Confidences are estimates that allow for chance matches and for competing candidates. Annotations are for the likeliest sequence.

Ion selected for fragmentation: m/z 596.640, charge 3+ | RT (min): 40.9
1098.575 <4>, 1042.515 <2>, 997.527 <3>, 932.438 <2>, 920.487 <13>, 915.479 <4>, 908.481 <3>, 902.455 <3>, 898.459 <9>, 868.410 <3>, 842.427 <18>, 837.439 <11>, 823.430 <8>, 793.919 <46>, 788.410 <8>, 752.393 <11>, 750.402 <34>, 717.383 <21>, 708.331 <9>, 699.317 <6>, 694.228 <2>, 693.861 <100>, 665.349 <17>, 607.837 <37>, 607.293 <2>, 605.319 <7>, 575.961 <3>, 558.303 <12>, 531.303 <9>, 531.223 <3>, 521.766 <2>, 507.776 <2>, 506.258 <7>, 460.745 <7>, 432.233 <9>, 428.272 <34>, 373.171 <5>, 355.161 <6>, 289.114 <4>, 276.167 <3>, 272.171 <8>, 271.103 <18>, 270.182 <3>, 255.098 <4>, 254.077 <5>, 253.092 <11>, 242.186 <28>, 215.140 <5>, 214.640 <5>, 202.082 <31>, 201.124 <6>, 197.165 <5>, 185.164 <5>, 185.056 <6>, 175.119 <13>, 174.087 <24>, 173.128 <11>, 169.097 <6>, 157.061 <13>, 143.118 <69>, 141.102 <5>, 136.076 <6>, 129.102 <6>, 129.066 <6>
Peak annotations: y1 at 175.119, y2 at 272.171, y3 at 428.272, y3 2+ at 214.640, y7 at 915.479, y8 2+ at 507.776, y9 2+ at 558.303, y10 2+ at 607.837, y11 2+ at 665.349, y12 2+ at 693.861, y13 2+ at 750.402, y14 2+ at 793.919, y15 2+ at 837.439, b2 at 202.082, b3 at 289.114, y7-NH3 at 898.459, y8-NH3 at 997.527, y9-NH3 at 1098.575, b2-NH3 at 185.056, b3-H2O at 271.103, a2 at 174.087, SI-CO internal at 173.128, SI internal at 201.124, SIGD internal at 373.171
Candidates: {"NSSIGDVTVC[Carbamidomethyl]VLDRPR": "high, 99%"}
Modifications: carbamidomethylation on C10; Formula: C73H126N24O26S; Explained intensity: 56%; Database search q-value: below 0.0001; Protein: Fructose-1,6-bisphosphatase (glpX, A0A9R0UD66); Position in protein: 146-161; Species: Amycolatopsis mediterranei; Neutral mass: 1786.898 Da

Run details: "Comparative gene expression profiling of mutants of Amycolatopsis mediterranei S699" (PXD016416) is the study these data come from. The analysed material came from Amycolatopsis mediterranei S699. Experimental condition: material: cells. Cleaved with trypsin. The instrument was Q Exactive.